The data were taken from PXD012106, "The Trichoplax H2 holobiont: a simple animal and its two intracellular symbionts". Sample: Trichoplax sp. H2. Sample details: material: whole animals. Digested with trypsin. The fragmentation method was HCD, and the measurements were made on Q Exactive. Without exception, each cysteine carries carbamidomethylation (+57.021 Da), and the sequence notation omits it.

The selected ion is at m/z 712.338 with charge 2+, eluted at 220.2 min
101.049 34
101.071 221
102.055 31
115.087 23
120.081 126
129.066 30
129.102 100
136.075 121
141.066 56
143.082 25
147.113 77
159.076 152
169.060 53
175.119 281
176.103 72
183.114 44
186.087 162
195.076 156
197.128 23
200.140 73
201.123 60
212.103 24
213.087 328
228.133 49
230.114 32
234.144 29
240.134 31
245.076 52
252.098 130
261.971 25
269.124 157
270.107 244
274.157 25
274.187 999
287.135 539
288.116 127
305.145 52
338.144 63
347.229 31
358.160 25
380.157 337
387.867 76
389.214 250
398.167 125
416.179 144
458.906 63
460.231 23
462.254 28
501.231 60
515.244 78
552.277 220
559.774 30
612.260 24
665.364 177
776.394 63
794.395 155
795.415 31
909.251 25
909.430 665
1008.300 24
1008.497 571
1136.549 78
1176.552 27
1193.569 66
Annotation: 175.119 y1; 274.187 y2; 389.214 y3; 552.277 y4; 665.364 y5; 794.395 y6; 909.430 y7; 1008.497 y8; 1136.549 y9; 1193.569 y10; 288.116 b3; 416.179 b4; 515.244 b5; 776.394 y6-H2O; 559.774 y9-H2O++; 1176.552 y10-NH3; 213.087 b2-H2O; 270.107 b3-H2O; 398.167 b4-H2O; 612.260 b6-H2O; 102.055 a1; 141.066 int TG-H2O; 159.076 int TG; 186.087 int GQ; 200.140 int QV-CO; 228.133 int QV; 245.076 int DE; 269.124 int TGQ-H2O; 287.135 int TGQ; 358.160 int DEL; 101.071 immonium Q; 136.075 immonium Y
Sequence: [+42.0106]-STGQVDELYDVR
Probability: 99%
Molecular formula: C60H94N16O24
Calculated monoisotopic mass: 1422.6627 Da
Bond coverage: 10 of 11
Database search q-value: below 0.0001
Protein match: Coatomer subunit epsilon (TRIADDRAFT_37307, B3RR57)
Residues: 2-13
Precursor neutral mass: 1422.661 Da
Order not fixed by the main ion series: S1-T2